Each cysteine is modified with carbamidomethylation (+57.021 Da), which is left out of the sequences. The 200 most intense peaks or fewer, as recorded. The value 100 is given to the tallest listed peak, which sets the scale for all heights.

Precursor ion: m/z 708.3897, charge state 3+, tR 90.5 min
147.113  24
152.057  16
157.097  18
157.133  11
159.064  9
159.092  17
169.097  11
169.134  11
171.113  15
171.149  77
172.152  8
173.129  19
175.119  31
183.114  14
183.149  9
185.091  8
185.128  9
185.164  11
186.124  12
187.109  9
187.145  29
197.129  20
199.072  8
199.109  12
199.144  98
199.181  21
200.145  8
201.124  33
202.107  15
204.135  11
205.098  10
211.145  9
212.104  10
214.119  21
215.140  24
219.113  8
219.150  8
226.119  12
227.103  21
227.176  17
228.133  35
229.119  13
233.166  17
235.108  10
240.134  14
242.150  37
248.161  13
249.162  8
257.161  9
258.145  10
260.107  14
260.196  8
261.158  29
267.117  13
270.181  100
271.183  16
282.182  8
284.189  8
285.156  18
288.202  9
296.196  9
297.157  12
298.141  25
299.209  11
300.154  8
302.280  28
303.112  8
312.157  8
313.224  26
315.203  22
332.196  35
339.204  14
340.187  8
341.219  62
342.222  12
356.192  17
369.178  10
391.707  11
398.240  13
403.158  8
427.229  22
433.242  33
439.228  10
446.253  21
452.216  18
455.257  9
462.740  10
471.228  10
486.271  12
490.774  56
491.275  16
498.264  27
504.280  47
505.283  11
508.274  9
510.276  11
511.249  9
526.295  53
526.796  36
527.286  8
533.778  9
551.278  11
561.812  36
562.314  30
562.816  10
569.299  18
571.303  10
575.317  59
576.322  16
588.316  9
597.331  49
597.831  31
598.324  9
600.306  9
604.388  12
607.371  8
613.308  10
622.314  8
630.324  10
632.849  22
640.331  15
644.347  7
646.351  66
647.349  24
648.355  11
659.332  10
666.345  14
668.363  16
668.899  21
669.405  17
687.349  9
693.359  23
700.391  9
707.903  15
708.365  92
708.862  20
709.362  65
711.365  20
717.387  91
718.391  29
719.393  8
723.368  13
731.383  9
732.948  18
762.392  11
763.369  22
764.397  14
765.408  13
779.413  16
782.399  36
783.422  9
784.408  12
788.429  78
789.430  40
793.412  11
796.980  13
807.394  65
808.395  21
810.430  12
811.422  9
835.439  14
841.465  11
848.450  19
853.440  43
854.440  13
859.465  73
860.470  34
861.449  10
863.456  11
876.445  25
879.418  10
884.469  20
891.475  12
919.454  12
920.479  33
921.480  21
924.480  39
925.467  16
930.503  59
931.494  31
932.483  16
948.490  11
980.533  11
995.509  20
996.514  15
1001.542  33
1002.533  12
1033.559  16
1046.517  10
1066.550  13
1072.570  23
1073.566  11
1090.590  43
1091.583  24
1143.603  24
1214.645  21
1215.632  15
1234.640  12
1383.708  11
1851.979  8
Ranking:
1) VVAAPEAATVAAAAAAAAAAATAGGK 99%
Chemical formula: C91H155N27O31 | Theoretical neutral mass: 2122.1382 Da | Precursor mass error: +4.3 ppm | Organism: Ectocarpus siliculosus | Residues the ladder does not order: P5-T9
Annotation: y1 at 147.113, y2 at 204.135, y3 at 261.158, y4 at 332.196, y5 at 433.242, y6 at 504.280, y7 at 575.317, y8 at 646.351, y9 at 717.387, y10 at 788.429, y11 at 859.465, y12 at 930.503, y13 at 1001.542, y14 at 1072.570, y15 at 1143.603, y16 at 1214.645, b2 at 199.144, b3 at 270.181, b4 at 341.219, b9 at 810.430, b11 at 980.533, y2-H2O at 186.124, y2-NH3 at 187.109, y6-H2O at 486.271, y11-H2O at 841.465, b12-H2O at 1033.559, a2 at 171.149, a4 at 313.224, int AAA at 214.119, int AAP at 240.134, int VAA at 242.150, int AAAA at 285.156, int APE at 298.141, int VAAP at 339.204, int AAPE at 369.178, a2 13C at 172.152, b3 13C at 271.183, b4 13C at 342.222, y6 13C at 505.283, y7 13C at 576.322, y8 13C at 647.349, y8 13C2 at 648.355, y9 13C at 718.391, y9 13C2 at 719.393, y10 13C at 789.430, y11 13C at 860.470, y14 13C at 1073.566

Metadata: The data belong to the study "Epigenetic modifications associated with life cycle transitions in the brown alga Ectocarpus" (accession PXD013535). Organism of origin: Ectocarpus siliculosus. Sample conditions: strain: Ec32; material: histones from isolated nuclei; extract: acid-extracted histones, SDS-PAGE gel band, protease digest. Enzymatic digestion was performed using trypsin. Instrument = Q Exactive HF-X; fragmentation = HCD.